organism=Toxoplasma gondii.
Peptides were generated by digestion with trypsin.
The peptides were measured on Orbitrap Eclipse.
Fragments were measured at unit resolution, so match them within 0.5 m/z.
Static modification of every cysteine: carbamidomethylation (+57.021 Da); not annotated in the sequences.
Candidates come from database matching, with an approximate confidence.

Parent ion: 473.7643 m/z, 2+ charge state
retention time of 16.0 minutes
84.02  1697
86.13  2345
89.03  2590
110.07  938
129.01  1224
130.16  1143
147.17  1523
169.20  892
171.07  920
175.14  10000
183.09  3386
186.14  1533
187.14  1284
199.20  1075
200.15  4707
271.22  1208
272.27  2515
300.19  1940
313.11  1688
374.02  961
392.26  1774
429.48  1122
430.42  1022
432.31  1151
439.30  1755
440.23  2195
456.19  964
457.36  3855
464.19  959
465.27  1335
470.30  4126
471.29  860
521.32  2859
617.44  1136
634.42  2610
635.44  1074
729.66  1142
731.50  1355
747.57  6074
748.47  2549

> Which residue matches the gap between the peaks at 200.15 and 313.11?
The spacing of 112.96 matches leucine or isoleucine (L/I), whose residue mass is 113.08.

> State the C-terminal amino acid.
Lysine, i.e. K.

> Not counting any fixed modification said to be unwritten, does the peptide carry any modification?
No, there is none to report.

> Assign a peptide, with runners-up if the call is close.
#1 AQLIEGSTK (99%)

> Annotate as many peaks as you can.
147.17 = y1 | 392.26 = y4 | 521.32 = y5 | 634.42 = y6 | 747.57 = y7 | 200.15 = b2 | 313.11 = b3 | 183.09 = b2-NH3 | 86.13 = imm(L/I) | 635.44 = y6 M+1 | 748.47 = y7 M+1

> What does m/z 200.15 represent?
Ion b2 is the peak at m/z 200.15: the first 2 residues (AQ), charge 1+.

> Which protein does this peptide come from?
Developmentally-regulated GTP-binding protein 1 (TGME49_244310, A0A125YSF2), residues 39 to 47.

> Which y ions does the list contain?
y1, y4, y5, y6 and y7.